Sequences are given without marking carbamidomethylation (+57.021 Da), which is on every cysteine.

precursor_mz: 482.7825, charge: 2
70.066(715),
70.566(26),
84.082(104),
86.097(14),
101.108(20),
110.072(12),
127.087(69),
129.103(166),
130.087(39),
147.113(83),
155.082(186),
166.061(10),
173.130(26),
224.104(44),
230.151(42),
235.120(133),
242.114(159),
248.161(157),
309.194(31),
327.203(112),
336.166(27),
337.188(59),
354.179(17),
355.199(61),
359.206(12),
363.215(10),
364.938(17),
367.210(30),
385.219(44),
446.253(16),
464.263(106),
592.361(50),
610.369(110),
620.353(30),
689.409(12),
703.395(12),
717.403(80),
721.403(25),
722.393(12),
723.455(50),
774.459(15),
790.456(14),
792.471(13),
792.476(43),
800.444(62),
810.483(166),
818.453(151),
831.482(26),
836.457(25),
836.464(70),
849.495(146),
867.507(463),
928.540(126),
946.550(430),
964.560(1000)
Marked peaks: 70.066 -> P immonium | 84.082 -> K-NH3 immonium | 86.097 -> L/I immonium | 101.108 -> K immonium | 110.072 -> H immonium | 127.087 -> a2 | 129.103 -> y1-H2O | 130.087 -> y1-NH3 | 147.113 -> y1 | 155.082 -> b2 | 224.104 -> b3-H2O | 230.151 -> y2-H2O | 235.120 -> int PH | 242.114 -> b3 | 248.161 -> y2 | 327.203 -> a4 | 336.166 -> int PHT | 337.188 -> b4-H2O | 355.199 -> b4 | 359.206 -> b7++ | 363.215 -> int KPH | 367.210 -> y3-H2O | 385.219 -> y3 | 464.263 -> y4-H2O | 592.361 -> y5-H2O | 610.369 -> y5 | 689.409 -> a7 | 717.403 -> b7 | 723.455 -> y6 | 790.456 -> a8 | 792.471 -> y7-H2O | 800.444 -> b8-H2O | 810.483 -> y7 | 818.453 -> b8 | 849.495 -> y8-H2O | 867.507 -> y8 | 964.560 -> parent
Proposed peptide: PGSIKPHTK
Chance of being right: 0.99
Also possible: none found
Mass error: +0.3 ppm
Observed mass: 963.550 Da

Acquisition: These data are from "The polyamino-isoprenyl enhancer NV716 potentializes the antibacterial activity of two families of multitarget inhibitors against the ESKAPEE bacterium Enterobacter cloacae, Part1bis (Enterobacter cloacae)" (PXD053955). Species sampled: Enterobacter cloacae. Sample details: strain: ATCC 23355; material: cell lysate; extract: streptavidin enrichment of click-labelled proteins. The proteins underwent trypsin digestion. MS/MS acquired on Q Exactive Plus. Processing: isotope clusters collapsed and converted to charge 1; other peaks left as measured.